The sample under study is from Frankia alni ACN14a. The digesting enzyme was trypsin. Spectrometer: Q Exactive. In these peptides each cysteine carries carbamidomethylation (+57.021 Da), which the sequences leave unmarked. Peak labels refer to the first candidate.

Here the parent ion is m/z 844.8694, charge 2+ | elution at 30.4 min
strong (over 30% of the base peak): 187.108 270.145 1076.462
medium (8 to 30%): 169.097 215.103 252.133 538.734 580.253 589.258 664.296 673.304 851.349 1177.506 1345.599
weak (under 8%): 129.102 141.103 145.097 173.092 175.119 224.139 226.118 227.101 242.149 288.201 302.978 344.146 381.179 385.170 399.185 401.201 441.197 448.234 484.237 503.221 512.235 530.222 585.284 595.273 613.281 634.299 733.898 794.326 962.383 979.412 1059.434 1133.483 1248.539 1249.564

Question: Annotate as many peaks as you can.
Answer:
175.12	y1
288.20	y2
448.23	y3
634.30	y5
794.33	y6
851.35	y7
979.41	y8
1076.46	y9
538.73	y9²⁺
1177.51	y10
589.26	y10²⁺
1248.54	y11
1345.60	y12
673.30	y12²⁺
215.10	b2
344.15	b3
441.20	b4
512.24	b5
613.28	b6
962.38	y8-NH3
1059.43	y9-NH3
530.22	y9-NH3²⁺
580.25	y10-H2O²⁺
664.30	y12-H2O²⁺
595.27	b6-H2O
187.11	a2
484.24	a5
585.28	a6
141.10	int PA-CO
145.10	int AT-CO
169.10	int PA
173.09	int AT
226.12	int PQ
227.10	int EP
252.13	int PAT-H2O
270.15	int PAT
399.19	int EPAT

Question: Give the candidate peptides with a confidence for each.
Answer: DVEPATPQGCGECLR
Certainty: near certain, 99%

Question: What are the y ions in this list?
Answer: y1, y2, y3, y5, y6, y7, y8, y9, y10, y11 and y12.